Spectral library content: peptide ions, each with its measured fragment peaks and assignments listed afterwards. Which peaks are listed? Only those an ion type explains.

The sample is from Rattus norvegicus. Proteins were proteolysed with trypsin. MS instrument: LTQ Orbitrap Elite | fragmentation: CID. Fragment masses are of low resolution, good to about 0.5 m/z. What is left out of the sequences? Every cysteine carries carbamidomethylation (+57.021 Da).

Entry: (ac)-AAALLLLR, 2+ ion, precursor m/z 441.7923
> (256.08 16) (b3)
> (288.21 23) (y2)
> (401.28 37) (y3)
> (432.81 100) (p-H2O++)
> (514.33 56) (y4)
> (515.35 9) (y4 M+1)
> (595.40 13) (b6)
> (627.43 61) (y5)
> (628.46 15) (y5 M+1)
Chance of being right: 0.98

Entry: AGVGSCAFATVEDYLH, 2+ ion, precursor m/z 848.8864
> (547.30 27) (y4)
> (676.35 42) (y5)
> (775.40 52) (y6)
> (776.34 23) (y6 M+1)
> (813.48 26) (y15++)
> (821.36 30) (b9)
> (839.69 86) (p-H2O++)
> (876.48 74) (y7)
> (947.54 100) (y8)
> (948.60 34) (y8 M+1)
> (1094.53 84) (y9)
> (1095.65 40) (y9 M+1)
> (1165.73 73) (y10)
> (1166.63 25) (y10 M+1)
> (1325.57 24) (y11)
Chance of being right: 0.99

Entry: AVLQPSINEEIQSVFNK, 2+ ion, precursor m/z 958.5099
> (408.12 8) (y3)
> (412.13 10) (b4)
> (594.28 10) (y5)
> (709.34 7) (b7)
> (722.32 13) (y6)
> (753.06 61) (y13++)
> (808.15 17) (y14-H2O++)
> (817.13 31) (y14++)
> (873.70 25) (y15++)
> (923.39 33) (y16++)
> (934.53 8) (b9-H2O)
> (1093.57 8) (y9)
> (1194.64 9) (b11)
> (1207.60 31) (y10)
> (1208.60 15) (y10 M+1)
> (1320.80 7) (y11)
> (1504.76 100) (y13)
> (1505.76 72) (y13 M+1)
> (1508.74 8) (b14)
Chance of being right: 0.99